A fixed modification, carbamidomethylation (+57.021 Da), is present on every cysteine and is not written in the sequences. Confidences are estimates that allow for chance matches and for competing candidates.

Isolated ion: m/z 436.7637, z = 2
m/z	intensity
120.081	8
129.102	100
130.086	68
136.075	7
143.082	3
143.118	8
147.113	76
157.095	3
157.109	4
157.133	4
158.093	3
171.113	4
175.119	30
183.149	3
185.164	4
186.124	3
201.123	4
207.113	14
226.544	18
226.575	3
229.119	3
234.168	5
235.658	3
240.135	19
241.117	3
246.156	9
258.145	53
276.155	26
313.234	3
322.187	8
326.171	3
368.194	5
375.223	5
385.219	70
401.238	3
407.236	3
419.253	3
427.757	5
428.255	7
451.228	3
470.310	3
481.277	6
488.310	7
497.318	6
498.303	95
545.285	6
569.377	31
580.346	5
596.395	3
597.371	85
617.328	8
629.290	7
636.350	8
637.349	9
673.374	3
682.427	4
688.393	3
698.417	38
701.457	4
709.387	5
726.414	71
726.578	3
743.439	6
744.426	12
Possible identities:
- RLDIVEK	uncertain, 50%
- RIDLVEK	uncertain, 50%
Fragment assignments (best match): y1-H2O (129.102); y1-NH3 (130.086); y1 (147.113); int(LD-CO) (201.123); int(LD) (229.119); y2-H2O (258.145); y2 (276.155); b3-NH3 (368.194); y3 (375.223); b3 (385.219); precursor-H2O++ (427.757); precursor-NH3++ (428.255); a4 (470.310); b4-NH3 (481.277); y4 (488.310); b4 (498.303); a5 (569.377); b5-NH3 (580.346); b5 (597.371); a6 (698.417); b6-NH3 (709.387); b6 (726.414)

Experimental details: The biological material was derived from Fervidobacterium pennivorans DSM 9078. Experimental condition: strain: DSM 9078; genome: CP003260. The digestion used trypsin. Spectrometer: Orbitrap Exploris 480.